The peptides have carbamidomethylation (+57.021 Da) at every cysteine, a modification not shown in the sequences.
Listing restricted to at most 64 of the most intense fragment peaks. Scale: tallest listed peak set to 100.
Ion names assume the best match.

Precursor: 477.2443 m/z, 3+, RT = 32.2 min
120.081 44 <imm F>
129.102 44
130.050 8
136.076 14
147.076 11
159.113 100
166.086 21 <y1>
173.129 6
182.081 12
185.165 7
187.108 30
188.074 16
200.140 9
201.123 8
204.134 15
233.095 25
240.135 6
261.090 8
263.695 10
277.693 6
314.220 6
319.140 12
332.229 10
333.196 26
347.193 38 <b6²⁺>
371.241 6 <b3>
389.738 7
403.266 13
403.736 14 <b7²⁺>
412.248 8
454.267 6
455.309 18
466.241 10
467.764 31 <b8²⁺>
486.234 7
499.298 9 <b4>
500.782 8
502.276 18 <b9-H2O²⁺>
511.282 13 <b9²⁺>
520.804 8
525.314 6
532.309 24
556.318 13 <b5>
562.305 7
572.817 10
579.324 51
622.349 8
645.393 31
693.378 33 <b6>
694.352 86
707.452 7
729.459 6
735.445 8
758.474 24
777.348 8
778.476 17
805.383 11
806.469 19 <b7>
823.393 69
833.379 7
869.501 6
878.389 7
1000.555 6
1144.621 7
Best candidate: RTIQGHLQSENF
Confidence: high
Chemical formula: C61H96N20O20; Monoisotopic mass: 1428.7110 Da; Intensity explained: 23%; Bonds covered: 8 of 11; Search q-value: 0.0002; Observed mass: 1428.711 Da; Stretches of unproven order: R1-I3, E10-N11
Likely co-fragmented peptide: MEDLRQY/2 at m/z 477.72, with y1 = 182.081, b2 = 261.090, y3 = 466.241, y4 = 579.324, y5 = 694.352, y6 = 823.393

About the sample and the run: Species: Homo sapiens. Digestion protease: chymotrypsin. Instrument and fragmentation method: Orbitrap Eclipse, HCD.